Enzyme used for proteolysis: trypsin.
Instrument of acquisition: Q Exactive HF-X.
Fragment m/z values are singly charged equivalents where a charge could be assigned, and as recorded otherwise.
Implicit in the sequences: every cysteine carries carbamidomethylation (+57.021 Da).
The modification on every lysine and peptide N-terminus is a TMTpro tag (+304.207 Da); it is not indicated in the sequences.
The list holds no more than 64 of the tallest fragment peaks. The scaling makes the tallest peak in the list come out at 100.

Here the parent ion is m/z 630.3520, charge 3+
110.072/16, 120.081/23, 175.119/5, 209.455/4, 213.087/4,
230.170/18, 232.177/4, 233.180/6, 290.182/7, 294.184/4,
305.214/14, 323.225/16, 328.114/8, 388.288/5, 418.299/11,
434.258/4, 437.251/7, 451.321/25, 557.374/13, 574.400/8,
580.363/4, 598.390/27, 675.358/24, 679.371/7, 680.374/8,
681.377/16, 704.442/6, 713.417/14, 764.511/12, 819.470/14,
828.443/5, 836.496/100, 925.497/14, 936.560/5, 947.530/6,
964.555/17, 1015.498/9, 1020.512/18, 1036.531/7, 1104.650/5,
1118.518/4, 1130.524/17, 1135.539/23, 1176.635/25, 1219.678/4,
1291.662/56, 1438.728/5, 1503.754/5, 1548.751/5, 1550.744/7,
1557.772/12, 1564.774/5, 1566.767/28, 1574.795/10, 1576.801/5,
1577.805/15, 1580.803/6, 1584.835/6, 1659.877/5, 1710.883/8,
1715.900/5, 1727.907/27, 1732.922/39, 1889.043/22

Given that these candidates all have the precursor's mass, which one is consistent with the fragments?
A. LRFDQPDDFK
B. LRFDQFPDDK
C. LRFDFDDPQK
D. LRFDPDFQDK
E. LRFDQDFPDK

Final answer: A, LRFDQPDDFK. Matching the b and y ions to the spectrum gives 12 for A, 8 for B, 5 for C, 5 for D and 7 for E.

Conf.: 99%
Peaks accounted for:
  836.496 b4
  1291.662 b8
  598.390 y2
  451.321 y1
  1176.635 b7
  120.081 immonium F
  1889.043 p
  964.555 b5
  819.470 b4-NH3
  925.497 y5
  305.214 intact tag
  713.417 y3
  557.374 b2-NH3
  418.299 b1
  328.114 PDD internal
  574.400 b2
  1036.531 y6-NH3
  947.530 b5-NH3
  704.442 b3-NH3
  828.443 y4
  1438.728 b9
  936.560 a5
  213.087 PD internal